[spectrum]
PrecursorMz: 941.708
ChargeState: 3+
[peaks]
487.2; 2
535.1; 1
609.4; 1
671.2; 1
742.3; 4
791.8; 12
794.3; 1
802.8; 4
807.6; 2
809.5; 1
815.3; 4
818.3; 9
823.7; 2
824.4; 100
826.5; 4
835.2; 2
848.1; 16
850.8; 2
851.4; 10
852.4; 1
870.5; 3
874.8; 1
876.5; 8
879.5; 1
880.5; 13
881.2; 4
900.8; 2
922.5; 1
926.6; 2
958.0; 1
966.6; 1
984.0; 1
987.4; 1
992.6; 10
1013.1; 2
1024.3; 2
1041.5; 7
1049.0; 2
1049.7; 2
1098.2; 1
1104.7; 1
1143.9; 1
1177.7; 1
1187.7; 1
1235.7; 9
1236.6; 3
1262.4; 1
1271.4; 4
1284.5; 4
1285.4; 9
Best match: AIAPM[Oxidation]ELS[Phospho]DGES[Phospho]DDEEEQYIHLR
Certainty: fair, 80%
Also possible: AIAPM[Oxidation]ELS[Phospho]DGESDDEEEQY[Phospho]IHLR - speculative, 10%
Assignments (top candidate): 742.3 [b7], 791.8 [y19-H3PO4 3+], 807.6 [y12 2+], 818.3 [y19-H2O 3+], 824.4 [y19 3+ or y20-H3PO4 3+], 848.1 [y21-H3PO4 3+], 851.4 [y14-H3PO4 2+], 880.5 [y21 3+], 900.8 [y14 2+], 992.6 [y16-H3PO4 2+], 1041.5 [y16 2+], 1049.0 [y17-H3PO4 2+], 1235.7 [y20-H3PO4 2+ or y19 2+], 1284.5 [y20 2+]

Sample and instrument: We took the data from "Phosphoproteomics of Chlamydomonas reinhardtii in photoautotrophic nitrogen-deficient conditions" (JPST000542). The study asks which phosphorylation events depend on the kinase TAR1 in Chlamydomonas reinhardtii under photoautotrophic nitrogen-deficient conditions with air containing 5% CO2. Wild type, the tar1-1 mutant and a third line (C1, probably a complemented line) were sampled at 0, 0.5 and 6 h, with four replicates each, for phosphoproteomics. The sample: organism: Chlamydomonas reinhardtii; material: cells; genotype: tar1-1 mutant; medium: photoautotrophic, nitrogen-deficient, air with 5% CO2. Digest: trypsin. Which instrument? LTQ Orbitrap. MS2 resolution: low (0.5 m/z tolerance).